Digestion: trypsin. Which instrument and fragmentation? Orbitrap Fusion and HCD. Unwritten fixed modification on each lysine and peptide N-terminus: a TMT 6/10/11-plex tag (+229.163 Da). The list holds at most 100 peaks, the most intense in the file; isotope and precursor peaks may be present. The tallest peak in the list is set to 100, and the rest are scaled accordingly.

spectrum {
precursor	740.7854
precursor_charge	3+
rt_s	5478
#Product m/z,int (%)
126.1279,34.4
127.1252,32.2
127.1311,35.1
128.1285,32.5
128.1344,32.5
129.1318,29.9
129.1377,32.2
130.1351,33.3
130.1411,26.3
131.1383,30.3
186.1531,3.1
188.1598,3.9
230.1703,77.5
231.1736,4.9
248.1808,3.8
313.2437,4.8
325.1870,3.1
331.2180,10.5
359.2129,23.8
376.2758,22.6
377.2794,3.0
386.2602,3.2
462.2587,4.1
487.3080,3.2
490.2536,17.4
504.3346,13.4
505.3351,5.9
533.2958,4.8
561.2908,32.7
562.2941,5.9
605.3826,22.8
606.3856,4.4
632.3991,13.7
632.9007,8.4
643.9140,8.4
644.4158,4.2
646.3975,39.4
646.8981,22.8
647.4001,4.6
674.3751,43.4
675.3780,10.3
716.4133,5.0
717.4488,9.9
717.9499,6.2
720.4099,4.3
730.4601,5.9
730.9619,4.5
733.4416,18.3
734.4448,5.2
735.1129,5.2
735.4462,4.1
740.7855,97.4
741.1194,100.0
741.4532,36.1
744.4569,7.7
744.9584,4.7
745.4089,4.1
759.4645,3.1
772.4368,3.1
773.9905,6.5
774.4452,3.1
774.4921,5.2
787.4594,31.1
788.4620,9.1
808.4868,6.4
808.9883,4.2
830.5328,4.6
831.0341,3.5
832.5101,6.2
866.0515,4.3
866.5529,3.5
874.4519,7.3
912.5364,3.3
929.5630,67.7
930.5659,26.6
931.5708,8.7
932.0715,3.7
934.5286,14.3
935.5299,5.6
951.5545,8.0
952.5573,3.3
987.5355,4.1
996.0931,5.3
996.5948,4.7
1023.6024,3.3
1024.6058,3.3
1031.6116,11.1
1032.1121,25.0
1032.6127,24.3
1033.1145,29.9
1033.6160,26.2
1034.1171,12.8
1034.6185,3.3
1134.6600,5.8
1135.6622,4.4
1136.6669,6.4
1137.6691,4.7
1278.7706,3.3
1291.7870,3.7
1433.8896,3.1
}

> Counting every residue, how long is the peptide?
Peptide length = 13 residues.

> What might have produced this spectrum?
- EMALIFKPVQTQK, 0.99

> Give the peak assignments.
741.1194 -> prec+++ M+1, 740.7855 -> prec+++, 230.1703 -> cleaved tag, 929.5630 -> y6, 674.3751 -> b4, 646.3975 -> b7++, 741.4532 -> prec+++ M+2, 127.1311 -> reporter ion, 126.1279 -> reporter ion, 130.1351 -> reporter ion, 561.2908 -> b3, 128.1285 -> reporter ion, 128.1344 -> reporter ion, 127.1252 -> reporter ion, 129.1377 -> reporter ion, 787.4594 -> b5, 131.1383 -> reporter ion, 129.1318 -> reporter ion, 930.5659 -> y6 M+1, 130.1411 -> reporter ion, 359.2129 -> b1, 605.3826 -> y3, 646.8981 -> b7++ M+1, 376.2758 -> y1, 733.4416 -> y4, 490.2536 -> b2, 934.5286 -> b6, 504.3346 -> y2, 331.2180 -> a1, 675.3780 -> b4 M+1, 717.4488 -> y8++, 788.4620 -> b5 M+1, 931.5708 -> y6 M+2, 643.9140 -> y7++, 744.4569 -> b9++, 773.9905 -> y9++, 808.4868 -> b10++, 832.5101 -> y5, 717.9499 -> y8++ M+1, 562.2941 -> b3 M+1, 505.3351 -> internal FK, 935.5299 -> b6 M+1, 774.4921 -> y9++ M+1, 734.4448 -> y4 M+1, 735.1129 -> prec-NH3+++, 716.4133 -> y4-NH3, 231.1736 -> cleaved tag M+1, 533.2958 -> a3, 744.9584 -> b9++ M+1, 830.5328 -> y10++, 647.4001 -> b7++ M+2, 606.3856 -> y3 M+1, 866.0515 -> y11++, 808.9883 -> b10++ M+1, 644.4158 -> y7++ M+1, 735.4462 -> prec-NH3+++ M+1, 462.2587 -> a2, 1291.7870 -> b7, 831.0341 -> y10++ M+1, 866.5529 -> y11++ M+1, 912.5364 -> y6-NH3, 487.3080 -> y2-NH3, 759.4645 -> a5, 1433.8896 -> y8, 325.1870 -> internal PVQ, 377.2794 -> y1 M+1

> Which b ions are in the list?
b1, b2, b3, b4, b5, b6, b7, b9 and b10.